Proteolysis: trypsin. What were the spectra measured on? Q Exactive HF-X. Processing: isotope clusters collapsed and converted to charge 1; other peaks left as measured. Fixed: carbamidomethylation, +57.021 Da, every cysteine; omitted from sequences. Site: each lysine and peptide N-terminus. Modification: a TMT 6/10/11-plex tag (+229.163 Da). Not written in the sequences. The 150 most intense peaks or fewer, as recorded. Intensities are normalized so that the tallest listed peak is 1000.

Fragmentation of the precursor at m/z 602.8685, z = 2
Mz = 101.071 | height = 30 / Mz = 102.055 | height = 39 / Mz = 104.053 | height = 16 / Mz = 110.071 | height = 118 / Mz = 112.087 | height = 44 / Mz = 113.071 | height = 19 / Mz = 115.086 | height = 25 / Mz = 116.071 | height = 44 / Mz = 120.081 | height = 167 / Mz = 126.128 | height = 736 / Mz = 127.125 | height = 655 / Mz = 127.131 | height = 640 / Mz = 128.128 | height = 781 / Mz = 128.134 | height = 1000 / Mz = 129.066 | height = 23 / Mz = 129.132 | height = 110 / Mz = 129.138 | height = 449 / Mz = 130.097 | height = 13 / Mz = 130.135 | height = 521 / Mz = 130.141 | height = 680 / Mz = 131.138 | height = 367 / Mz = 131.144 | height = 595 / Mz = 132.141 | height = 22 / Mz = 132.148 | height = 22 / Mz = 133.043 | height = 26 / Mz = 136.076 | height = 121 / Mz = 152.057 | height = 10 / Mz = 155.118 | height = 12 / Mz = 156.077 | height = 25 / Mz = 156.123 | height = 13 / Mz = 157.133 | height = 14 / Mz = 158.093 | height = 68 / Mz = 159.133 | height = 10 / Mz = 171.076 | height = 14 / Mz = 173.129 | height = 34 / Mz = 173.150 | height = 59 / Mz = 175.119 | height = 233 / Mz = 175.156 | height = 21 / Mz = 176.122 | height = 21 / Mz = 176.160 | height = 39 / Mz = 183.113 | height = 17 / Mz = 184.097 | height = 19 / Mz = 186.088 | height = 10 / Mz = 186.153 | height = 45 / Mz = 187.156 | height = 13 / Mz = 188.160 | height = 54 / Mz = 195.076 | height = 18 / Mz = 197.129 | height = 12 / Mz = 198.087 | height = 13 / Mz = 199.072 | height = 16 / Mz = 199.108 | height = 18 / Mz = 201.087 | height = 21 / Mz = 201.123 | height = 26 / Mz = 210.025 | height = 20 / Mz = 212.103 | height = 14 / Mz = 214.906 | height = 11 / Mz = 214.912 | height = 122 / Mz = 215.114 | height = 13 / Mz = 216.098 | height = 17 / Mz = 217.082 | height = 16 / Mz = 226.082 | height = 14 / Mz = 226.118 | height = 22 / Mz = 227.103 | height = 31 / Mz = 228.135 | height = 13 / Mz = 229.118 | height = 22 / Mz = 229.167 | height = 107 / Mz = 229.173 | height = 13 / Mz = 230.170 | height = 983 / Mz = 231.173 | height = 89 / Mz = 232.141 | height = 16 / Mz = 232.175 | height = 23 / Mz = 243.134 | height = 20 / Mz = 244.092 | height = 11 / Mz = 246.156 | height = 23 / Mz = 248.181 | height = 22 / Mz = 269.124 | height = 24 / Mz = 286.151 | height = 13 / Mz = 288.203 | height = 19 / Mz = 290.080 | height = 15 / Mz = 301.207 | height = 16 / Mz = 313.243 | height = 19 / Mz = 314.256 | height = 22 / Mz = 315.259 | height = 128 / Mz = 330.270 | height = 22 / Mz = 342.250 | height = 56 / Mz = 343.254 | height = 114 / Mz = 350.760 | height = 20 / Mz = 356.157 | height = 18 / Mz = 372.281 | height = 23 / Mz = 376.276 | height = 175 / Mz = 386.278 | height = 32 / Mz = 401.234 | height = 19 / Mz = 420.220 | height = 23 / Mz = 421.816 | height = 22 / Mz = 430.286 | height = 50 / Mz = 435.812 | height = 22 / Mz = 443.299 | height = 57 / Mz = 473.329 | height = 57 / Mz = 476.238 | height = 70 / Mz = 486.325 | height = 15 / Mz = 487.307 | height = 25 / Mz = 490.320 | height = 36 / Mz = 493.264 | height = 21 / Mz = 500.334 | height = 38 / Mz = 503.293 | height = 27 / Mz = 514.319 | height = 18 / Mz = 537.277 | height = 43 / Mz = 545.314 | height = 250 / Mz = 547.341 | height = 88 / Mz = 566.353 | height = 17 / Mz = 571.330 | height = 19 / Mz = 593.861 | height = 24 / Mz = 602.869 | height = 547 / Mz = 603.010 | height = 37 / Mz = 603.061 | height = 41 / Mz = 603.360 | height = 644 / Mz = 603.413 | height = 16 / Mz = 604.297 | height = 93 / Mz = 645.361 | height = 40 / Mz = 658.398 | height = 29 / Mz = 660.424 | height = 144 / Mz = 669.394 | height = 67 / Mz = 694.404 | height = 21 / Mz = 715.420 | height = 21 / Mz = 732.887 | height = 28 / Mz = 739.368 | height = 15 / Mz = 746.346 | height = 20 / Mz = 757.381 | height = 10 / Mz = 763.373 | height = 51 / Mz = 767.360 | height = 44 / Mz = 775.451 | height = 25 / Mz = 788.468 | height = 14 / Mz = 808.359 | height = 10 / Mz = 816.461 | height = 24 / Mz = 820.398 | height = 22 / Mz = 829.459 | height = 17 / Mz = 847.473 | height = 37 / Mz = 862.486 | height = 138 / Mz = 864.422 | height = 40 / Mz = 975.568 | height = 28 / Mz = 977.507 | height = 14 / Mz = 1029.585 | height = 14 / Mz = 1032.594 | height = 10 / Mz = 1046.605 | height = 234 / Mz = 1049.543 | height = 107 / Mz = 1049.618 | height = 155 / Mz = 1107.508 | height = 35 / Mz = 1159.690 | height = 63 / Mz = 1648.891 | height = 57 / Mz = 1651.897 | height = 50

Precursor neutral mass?
Mass (neutral) 1203.722 Da, computed as (m/z − 1.00728) × 2.

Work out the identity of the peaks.
128.134: tag reporter
230.170: tag ion
128.128: tag reporter
126.128: tag reporter
130.141: tag reporter
127.125: tag reporter
127.131: tag reporter
131.144: tag reporter
602.869: p++
130.135: tag reporter
129.138: tag reporter
131.138: tag reporter
545.314: b3
376.276: y1
660.424: y4
862.486: y6
315.259: a1
343.254: b1
129.132: tag reporter
231.173: tag ion isotope
547.341: y3
430.286: b2
490.320: y2
658.398: b4
775.451: y5
593.861: p-H2O++
232.175: tag ion 2nd isotope
132.141: tag reporter isotope
132.148: tag reporter isotope
715.420: b5
829.459: b6

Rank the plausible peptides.
ISDLGNK (confident)